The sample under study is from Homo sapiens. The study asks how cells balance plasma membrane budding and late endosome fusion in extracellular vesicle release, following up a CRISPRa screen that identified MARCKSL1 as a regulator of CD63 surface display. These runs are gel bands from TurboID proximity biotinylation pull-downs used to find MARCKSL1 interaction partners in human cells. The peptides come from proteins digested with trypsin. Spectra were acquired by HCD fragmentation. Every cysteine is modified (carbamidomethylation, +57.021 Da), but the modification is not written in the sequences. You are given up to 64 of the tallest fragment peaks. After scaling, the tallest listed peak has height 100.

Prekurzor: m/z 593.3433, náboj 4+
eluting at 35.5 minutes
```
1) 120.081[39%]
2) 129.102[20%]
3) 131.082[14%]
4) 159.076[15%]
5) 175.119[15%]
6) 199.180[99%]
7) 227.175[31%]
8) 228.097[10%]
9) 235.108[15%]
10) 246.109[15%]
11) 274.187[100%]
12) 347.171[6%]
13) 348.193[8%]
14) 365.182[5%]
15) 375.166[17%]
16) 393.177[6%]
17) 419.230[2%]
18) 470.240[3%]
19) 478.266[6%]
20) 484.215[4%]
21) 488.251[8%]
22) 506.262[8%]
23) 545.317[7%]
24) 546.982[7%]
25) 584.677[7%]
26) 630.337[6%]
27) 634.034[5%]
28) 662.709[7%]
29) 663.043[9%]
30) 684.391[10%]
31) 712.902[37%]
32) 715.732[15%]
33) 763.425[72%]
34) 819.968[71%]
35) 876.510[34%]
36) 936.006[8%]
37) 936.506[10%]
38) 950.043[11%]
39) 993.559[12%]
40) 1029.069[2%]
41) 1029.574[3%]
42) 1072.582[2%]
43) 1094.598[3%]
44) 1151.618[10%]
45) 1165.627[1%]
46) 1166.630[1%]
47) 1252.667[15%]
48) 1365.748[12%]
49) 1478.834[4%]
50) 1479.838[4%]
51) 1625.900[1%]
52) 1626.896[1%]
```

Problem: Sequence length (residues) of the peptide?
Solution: Number of residues: 22.

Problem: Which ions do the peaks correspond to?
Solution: 274.187 = y2 | 199.180 = a2 | 763.425 = y14^2 | 819.968 = y15^2 | 120.081 = immonium F | 712.902 = y13^2 | 876.510 = y16^2 | 227.175 = b2 | 175.119 = y1 | 246.109 = int(SAS) | 235.108 = int(SF) | 159.076 = int(SA) | 131.082 = int(SA-CO) | 993.559 = y18^2 | 950.043 = y17^2 | 684.391 = y12^2 | 228.097 = int(SAS-H2O) | 663.043 = y18^3 isotope | 348.193 = int(SFL) | 584.677 = y16^3 | 546.982 = y15^3 | 662.709 = y18^3 | 545.317 = y4 | 393.177 = int(SASF) | 484.215 = int(PDRD) | 1029.574 = y19^2 isotope | 419.230 = int(ASFL) | 1029.069 = y19^2 | 1166.630 = y10-NH3 isotope | 1165.627 = y10-NH3

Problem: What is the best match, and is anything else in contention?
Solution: {"LLSASFLLTGGKNVLVPDRDVR": 0.99}

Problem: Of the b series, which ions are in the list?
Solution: b2.